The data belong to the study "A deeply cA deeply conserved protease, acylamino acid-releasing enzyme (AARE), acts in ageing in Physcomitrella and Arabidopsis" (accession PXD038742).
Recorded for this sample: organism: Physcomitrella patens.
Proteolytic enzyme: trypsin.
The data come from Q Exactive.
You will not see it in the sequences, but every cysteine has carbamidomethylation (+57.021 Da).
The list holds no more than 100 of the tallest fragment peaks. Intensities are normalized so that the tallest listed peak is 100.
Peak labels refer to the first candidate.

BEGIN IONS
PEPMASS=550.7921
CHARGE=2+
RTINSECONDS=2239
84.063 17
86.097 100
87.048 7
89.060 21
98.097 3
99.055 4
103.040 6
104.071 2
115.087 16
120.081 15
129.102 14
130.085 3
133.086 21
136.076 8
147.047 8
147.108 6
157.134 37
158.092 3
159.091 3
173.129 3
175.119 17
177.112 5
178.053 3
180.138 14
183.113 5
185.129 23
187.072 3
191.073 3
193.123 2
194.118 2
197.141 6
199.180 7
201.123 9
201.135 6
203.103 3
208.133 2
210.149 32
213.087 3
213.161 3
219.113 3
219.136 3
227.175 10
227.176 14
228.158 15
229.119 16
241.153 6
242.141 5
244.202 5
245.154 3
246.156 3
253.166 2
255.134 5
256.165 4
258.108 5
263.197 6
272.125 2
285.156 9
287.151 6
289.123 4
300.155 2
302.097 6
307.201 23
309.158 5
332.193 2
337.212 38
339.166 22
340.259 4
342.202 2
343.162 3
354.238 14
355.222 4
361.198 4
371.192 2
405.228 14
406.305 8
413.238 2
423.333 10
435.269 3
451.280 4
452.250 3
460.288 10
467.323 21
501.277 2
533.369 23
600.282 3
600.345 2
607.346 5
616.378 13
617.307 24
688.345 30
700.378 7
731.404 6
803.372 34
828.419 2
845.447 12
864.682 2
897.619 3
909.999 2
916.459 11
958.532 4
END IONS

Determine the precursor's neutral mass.
The m/z less the proton mass (1.00728), all multiplied by 2, is 1099.570 Da.

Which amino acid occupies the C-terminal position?
It is arginine (R).

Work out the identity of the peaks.
86.097 immonium L/I, 157.134 a2, 803.372 y7, 688.345 y6, 617.307 y5, 185.129 b2, 175.119 y1, 405.228 y3, 916.459 y8, 309.158 y5^2, 158.092 y1-NH3, 600.282 y5-NH3, 300.155 y5-H2O^2, 413.238 b4, 342.202 internal LID

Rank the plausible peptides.
ALIDAPDMVR
Match confidence: firm, 99%
Competing matches: n/a

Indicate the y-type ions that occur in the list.
y1, y3, y5, y6, y7 and y8.